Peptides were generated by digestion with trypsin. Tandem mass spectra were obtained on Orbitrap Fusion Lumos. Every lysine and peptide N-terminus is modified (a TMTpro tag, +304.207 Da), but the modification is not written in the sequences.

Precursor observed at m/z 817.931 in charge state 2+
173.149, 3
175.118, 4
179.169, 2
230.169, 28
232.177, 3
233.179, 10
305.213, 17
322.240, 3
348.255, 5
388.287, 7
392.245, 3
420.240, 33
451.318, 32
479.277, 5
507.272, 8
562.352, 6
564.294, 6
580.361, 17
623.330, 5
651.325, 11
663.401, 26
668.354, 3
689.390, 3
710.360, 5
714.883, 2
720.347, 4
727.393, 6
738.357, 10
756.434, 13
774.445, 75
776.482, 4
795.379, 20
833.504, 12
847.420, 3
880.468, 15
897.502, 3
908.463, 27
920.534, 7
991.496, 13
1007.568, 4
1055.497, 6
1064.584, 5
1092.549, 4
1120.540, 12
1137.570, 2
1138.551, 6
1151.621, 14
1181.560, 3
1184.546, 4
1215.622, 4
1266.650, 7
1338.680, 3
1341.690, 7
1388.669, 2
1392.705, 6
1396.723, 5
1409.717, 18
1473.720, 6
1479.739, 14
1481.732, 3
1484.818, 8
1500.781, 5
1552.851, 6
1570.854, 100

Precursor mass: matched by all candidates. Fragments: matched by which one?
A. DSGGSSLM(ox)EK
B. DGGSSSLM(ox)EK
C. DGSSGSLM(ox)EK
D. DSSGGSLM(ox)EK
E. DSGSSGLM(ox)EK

Result: E, DSGSSGLM(ox)EK. The b and y ion matches total 11 for A, 9 for B, 11 for C, 11 for D and 14 for E.

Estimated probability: 99%
Ion assignments: 305.21 = intact tag | 392.25 = a1 | 420.24 = b1 | 451.32 = y1 | 479.28 = a2 | 507.27 = b2 | 562.35 = y2-H2O | 564.29 = b3 | 580.36 = y2 | 623.33 = a4 | 651.33 = b4 | 663.40 = y3-CH4SO | 710.36 = a5 | 720.35 = b5-H2O | 727.39 = y3 | 738.36 = b5 | 776.48 = y4-CH4SO | 795.38 = b6 | 833.50 = y5-CH4SO | 880.47 = y5-NH3 | 897.50 = y5 | 908.46 = b7 | 920.53 = y6-CH4SO | 991.50 = b8-CH4SO | 1007.57 = y7-CH4SO | 1055.50 = b8 | 1064.58 = y8-CH4SO | 1120.54 = b9-CH4SO | 1151.62 = y9-CH4SO | 1184.55 = b9 | 1215.62 = y9